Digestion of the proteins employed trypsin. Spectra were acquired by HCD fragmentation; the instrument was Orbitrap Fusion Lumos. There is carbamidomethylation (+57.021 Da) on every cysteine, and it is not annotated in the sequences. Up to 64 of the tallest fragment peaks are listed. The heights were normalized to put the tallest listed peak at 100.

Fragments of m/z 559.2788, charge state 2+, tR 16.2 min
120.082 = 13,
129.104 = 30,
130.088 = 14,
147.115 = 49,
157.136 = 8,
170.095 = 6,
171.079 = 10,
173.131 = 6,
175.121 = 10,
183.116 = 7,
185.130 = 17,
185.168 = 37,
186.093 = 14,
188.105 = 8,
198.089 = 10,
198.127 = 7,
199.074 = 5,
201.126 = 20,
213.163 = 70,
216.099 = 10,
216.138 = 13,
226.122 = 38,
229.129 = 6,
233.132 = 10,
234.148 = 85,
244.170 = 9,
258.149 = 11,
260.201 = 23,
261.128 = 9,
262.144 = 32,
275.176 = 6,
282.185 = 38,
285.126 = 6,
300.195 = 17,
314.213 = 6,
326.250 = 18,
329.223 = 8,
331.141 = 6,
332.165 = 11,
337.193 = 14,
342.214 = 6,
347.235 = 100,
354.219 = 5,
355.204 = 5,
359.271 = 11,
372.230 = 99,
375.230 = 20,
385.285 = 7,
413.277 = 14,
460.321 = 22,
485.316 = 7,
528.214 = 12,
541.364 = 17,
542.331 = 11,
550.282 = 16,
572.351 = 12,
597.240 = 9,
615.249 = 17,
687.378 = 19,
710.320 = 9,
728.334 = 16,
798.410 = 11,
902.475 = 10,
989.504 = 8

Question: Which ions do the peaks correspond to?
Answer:
y1 +K	147.115
y2 +Q	275.176
y3 +P	372.230
y4 +L	485.316
y5 +S	572.351
y6 +D	687.378
y8 +SQ	902.475
y9 +S	989.504
b2 +QS	216.099
y1-H2O	129.104
y1-NH3	130.088
y2-NH3	258.149
y3-H2O	354.219
y3-NH3	355.204
y7-NH3	798.410
b2-H2O	198.089
b2-NH3	199.074
b3-H2O	285.126
b5-H2O	528.214
b6-H2O	615.249
b7-H2O	728.334
a2	188.105
prec-H2O(2+)	550.282

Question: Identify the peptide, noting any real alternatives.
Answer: QSSQDSLPQK [almost certain]